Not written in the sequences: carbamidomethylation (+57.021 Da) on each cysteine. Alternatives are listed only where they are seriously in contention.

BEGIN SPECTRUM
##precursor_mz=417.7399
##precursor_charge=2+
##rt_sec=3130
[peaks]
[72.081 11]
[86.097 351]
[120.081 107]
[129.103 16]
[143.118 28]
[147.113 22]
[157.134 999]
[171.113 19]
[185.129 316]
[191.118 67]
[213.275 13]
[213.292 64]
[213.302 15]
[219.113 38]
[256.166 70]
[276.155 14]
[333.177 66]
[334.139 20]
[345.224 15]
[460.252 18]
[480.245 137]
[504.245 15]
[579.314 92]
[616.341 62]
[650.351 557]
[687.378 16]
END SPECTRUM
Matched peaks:
ion	m/z
y(1)+ +K	147.113
y(2)+ +E	276.155
y(3)+ +G	333.177
y(4)+ +F	480.245
y(5)+ +V	579.314
y(6)+ +A	650.351
b(2)+ +AI	185.129
b(3)+ +A	256.166
y(1)-H2O+	129.103
a(2)+	157.134
int AV-CO	143.118
int AV	171.113
int FGE	334.139
immonium V	72.081
immonium L/I	86.097
immonium F	120.081
Sequences that fit: {"AIAVFGEK": "99%"}
Chemical formula: C39H63N9O11
Mass error: +0.7 ppm
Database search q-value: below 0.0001
From protein: Glyceraldehyde-3-phosphate dehydrogenase (CNAG_06699, J9VRH1)
Neutral mass: 833.465 Da
Order not fixed by the main ion series: A1-I2
Probably co-isolated: FAGVDGIR (2+), giving b(2)+ 219.113, y(3)+ 345.224, y(4)+ 460.252, y(6)+ 616.341, y(7)+ 687.378

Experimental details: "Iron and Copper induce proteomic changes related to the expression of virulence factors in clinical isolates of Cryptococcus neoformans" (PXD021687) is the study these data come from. The biological material was derived from Cryptococcus neoformans VNI. The study asks how combined iron and copper exposure changes the cytoplasmic proteome of two clinical isolates of Cryptococcus neoformans var. grubii VNI with high and low pathogenicity. Each isolate was grown in minimal medium with or without 50 µM iron plus 500 µM copper, in four biological replicates, and the conditions were compared by label-free quantitative proteomics. Conditions of this sample: strain: clinical isolate 2807 (VNI); material: cytoplasmic protein extract of yeast cells; medium: minimal medium. The proteins underwent trypsin digestion. What were the spectra measured on? Q Exactive HF.